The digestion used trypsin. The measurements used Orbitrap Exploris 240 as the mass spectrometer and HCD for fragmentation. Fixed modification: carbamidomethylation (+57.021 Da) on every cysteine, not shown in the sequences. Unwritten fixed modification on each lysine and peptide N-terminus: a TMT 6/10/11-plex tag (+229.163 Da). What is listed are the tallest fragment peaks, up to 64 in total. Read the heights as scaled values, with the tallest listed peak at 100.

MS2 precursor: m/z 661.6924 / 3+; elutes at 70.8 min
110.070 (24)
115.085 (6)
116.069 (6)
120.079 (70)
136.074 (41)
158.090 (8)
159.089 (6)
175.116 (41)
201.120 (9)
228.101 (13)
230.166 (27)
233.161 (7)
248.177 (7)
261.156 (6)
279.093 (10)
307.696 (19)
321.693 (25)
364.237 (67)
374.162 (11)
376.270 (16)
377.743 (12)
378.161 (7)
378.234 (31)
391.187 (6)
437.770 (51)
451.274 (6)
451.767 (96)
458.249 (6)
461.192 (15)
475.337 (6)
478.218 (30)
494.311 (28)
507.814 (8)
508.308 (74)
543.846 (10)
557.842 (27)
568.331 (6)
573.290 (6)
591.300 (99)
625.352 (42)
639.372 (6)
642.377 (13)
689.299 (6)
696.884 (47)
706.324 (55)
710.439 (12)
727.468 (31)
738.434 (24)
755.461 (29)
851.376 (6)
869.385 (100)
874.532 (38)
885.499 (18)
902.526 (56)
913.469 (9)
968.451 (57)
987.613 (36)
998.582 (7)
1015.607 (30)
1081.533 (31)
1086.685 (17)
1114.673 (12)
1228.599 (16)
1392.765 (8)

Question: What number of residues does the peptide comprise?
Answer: Residues: 15.

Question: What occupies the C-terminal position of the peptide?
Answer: Arginine (R).

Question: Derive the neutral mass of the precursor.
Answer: 1982.055 Da; that is (m/z − 1.00728) times 3.

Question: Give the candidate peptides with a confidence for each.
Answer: {"RAQGIFLVYDISSER": "99%"}

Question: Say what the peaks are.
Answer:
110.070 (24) ?
115.085 (6) ?
116.069 (6) ?
120.079 (70) immonium F
136.074 (41) immonium Y
158.090 (8) y1-NH3
159.089 (6) ?
175.116 (41) y1
201.120 (9) int. IS
228.101 (13) ?
230.166 (27) intact tag
233.161 (7) int. IF-CO
248.177 (7) ?
261.156 (6) int. IF
279.093 (10) int. YD
307.696 (19) ?
321.693 (25) b4++
364.237 (67) ?
374.162 (11) y3-NH3
376.270 (16) ?
377.743 (12) ?
378.161 (7) int. VYD
378.234 (31) b5++
391.187 (6) y3
437.770 (51) ?
451.274 (6) ?
451.767 (96) b6++
458.249 (6) ?
461.192 (15) y4-NH3
475.337 (6) ?
478.218 (30) y4
494.311 (28) ?
507.814 (8) ?
508.308 (74) b7++
543.846 (10) ?
557.842 (27) b8++
568.331 (6) b3-NH3
573.290 (6) y5-H2O
591.300 (99) y5
625.352 (42) b4-NH3
639.372 (6) b9++
642.377 (13) b4
689.299 (6) y6-NH3
696.884 (47) b10++
706.324 (55) y6
710.439 (12) ?
727.468 (31) a5
738.434 (24) b5-NH3
755.461 (29) b5
851.376 (6) y7-H2O
869.385 (100) y7
874.532 (38) a6
885.499 (18) b6-NH3
902.526 (56) b6
913.469 (9) ?
968.451 (57) y8
987.613 (36) a7
998.582 (7) b7-NH3
1015.607 (30) b7
1081.533 (31) y9
1086.685 (17) a8
1114.673 (12) b8
1228.599 (16) y10
1392.765 (8) b10

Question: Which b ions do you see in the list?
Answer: b4, b5, b6, b7, b8, b9 and b10.

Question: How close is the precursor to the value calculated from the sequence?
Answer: Calculation gives m/z 661.7002, hence an error of -11.8 ppm.